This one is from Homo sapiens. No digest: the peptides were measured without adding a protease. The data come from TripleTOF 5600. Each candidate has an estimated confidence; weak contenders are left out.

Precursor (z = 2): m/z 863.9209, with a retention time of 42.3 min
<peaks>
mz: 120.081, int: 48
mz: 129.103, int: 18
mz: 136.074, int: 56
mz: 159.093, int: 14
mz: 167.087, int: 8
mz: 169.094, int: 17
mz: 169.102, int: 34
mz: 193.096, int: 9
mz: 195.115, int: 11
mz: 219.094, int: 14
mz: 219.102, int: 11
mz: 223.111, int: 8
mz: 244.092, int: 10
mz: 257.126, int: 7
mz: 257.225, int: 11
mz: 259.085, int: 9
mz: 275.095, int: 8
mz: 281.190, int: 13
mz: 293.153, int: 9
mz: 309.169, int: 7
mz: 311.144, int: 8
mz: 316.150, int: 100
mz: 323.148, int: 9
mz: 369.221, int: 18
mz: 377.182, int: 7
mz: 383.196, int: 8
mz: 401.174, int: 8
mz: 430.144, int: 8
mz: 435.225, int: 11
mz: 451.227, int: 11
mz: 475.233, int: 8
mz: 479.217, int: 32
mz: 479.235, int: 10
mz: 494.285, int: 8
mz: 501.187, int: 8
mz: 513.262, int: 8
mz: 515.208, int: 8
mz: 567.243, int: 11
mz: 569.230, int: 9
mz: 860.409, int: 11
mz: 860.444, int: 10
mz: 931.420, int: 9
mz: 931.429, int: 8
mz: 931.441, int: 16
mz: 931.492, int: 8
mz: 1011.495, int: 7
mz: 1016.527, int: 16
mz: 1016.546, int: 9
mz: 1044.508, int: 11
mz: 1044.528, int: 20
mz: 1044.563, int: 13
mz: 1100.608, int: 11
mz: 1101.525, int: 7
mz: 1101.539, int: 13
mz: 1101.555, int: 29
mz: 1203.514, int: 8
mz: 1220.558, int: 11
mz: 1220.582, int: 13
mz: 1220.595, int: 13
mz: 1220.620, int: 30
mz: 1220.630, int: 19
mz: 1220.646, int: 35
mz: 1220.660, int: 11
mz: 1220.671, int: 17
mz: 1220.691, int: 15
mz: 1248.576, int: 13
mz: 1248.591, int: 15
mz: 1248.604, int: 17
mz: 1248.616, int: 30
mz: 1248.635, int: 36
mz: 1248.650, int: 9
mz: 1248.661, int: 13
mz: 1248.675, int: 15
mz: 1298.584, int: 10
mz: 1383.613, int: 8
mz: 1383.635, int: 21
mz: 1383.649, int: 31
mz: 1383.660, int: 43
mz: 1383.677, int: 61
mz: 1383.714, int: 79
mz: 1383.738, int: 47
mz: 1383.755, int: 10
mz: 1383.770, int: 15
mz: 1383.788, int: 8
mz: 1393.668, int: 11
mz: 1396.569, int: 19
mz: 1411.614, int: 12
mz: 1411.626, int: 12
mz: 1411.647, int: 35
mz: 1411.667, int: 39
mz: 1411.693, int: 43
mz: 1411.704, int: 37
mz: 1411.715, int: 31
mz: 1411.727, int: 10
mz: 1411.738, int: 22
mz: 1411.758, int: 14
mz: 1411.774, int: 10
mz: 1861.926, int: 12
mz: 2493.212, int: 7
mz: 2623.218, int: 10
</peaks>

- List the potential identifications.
  EATLRCWALGFYPAE
Confidence: very strong
Also possible: none

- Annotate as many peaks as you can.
  - y(2), 219.094
- y(3), 316.150
- y(4), 479.217
- b(7), 860.409
- b(8), 931.441
- b(9), 1044.528
- b(10), 1101.555
- b(11), 1248.616
- b(12), 1411.693
- b(12)-H2O, 1393.668
- a(9), 1016.527
- a(11), 1220.620
- a(12), 1383.677
- FYPA internal, 479.235
- immonium F, 120.081
- immonium Y, 136.074
- immonium W, 159.093